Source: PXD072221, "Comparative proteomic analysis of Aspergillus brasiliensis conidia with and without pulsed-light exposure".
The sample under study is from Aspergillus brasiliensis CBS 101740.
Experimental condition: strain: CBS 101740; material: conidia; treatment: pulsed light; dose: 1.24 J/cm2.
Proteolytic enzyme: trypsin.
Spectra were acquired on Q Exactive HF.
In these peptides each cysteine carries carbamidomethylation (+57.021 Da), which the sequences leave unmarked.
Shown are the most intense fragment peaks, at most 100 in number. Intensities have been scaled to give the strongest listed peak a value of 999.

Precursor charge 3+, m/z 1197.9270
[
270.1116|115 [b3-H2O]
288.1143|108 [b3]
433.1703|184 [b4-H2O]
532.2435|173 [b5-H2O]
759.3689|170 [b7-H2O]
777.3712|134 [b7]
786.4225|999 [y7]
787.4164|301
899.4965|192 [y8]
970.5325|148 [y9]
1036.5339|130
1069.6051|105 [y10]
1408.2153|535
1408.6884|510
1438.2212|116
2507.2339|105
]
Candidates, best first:
  EASYVNIPVIALCDTDSPTDFVDVAIPTNNKGR - 0.60
Neutral mass: 3590.759 Da